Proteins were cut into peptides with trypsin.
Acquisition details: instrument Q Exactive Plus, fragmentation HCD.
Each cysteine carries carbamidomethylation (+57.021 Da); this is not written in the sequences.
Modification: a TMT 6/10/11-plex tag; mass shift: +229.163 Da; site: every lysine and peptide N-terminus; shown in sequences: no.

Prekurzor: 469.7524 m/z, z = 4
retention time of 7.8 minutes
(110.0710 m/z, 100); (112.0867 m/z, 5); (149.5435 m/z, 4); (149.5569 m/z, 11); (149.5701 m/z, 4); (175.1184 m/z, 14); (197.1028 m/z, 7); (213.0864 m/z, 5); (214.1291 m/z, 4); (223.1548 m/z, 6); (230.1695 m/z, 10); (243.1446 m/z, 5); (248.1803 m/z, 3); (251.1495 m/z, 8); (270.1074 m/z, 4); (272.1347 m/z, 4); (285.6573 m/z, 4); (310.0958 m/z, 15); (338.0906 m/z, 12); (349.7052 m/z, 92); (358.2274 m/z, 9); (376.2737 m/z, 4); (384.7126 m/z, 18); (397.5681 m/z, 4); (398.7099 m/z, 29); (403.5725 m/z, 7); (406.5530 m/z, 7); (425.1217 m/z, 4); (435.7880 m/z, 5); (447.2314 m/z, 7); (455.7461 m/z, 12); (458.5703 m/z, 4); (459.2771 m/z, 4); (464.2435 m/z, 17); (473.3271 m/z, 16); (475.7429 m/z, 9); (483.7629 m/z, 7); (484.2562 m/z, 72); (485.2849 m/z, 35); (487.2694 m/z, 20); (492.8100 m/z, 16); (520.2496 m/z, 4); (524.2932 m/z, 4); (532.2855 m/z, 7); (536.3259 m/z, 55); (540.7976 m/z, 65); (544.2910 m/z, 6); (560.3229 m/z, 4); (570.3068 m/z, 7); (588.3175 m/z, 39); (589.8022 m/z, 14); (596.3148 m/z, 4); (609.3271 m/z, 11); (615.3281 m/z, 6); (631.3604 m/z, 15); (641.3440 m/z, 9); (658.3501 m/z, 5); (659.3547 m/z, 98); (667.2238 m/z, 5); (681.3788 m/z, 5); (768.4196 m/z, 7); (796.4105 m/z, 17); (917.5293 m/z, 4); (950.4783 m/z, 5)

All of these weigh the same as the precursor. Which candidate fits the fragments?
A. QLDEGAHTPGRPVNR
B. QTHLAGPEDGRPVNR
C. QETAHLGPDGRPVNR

Choice C, QETAHLGPDGRPVNR.

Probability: 99%
Peak identities: 110.0710 [Imm-H], 659.3547 [b4], 349.7052 [y6²⁺], 484.2562 [y9²⁺], 540.7976 [y10²⁺], 588.3175 [b3], 485.2849 [y4], 398.7099 [b5²⁺], 487.2694 [b2], 796.4105 [b5], 631.3604 [a4], 589.8022 [b9²⁺], 175.1184 [y1], 455.7461 [y8²⁺], 609.3271 [y11²⁺], 230.1695 [cleaved tag], 641.3440 [b4-H2O], 475.7429 [y9-NH3²⁺], 358.2274 [b1], 251.1495 [internal HL], 570.3068 [b3-H2O], 483.7629 [b7²⁺], 406.5530 [y11³⁺], 447.2314 [y8-NH3²⁺], 532.2855 [b8²⁺], 768.4196 [a5], 223.1548 [internal HL-CO], 950.4783 [y9-NH3], 213.0864 [internal PD], 243.1446 [y4²⁺], 681.3788 [y6-NH3], 112.0867 [Imm-R-NH3], 270.1074 [internal GPD], 214.1291 [internal GR], 560.3229 [a3], 272.1347 [y2-NH3], 459.2771 [a2]